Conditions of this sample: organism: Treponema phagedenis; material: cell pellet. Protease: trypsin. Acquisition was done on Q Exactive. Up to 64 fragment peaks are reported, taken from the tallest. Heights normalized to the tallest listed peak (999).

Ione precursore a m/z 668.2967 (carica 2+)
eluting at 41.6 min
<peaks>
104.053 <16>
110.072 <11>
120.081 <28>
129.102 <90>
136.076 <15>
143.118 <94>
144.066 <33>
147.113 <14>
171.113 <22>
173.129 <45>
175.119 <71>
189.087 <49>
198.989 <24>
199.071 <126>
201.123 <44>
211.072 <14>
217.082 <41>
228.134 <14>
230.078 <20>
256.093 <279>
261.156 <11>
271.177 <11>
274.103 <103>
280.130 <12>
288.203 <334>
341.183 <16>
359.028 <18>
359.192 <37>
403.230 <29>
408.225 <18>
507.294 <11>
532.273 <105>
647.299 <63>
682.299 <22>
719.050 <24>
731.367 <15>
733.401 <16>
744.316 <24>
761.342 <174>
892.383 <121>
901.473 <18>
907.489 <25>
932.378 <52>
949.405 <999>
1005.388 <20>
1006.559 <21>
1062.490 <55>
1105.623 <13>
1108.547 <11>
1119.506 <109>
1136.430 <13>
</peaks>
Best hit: DTGIGMNDEDIR
Match confidence: confident
Theoretical neutral mass: 1334.5772 Da; Bond coverage: 10 of 11; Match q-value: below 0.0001; Neutral mass: 1334.579 Da; Residues the ladder does not order: D1-T2
Matched peaks:
y8 949.405
y2 288.203
b3-H2O 256.093
y6 761.342
b2-H2O 199.071
y7 892.383
y10 1119.506
y4 532.273
b3 274.103
internal GI-CO 143.118
y1 175.119
y5 647.299
y9 1062.490
y8-NH3 932.378
a2 189.087
b2 217.082
y3 403.230
y6-NH3 744.316
internal GI 171.113
internal ND 230.078
imm M 104.053
internal GIG 228.134
y2-NH3 271.177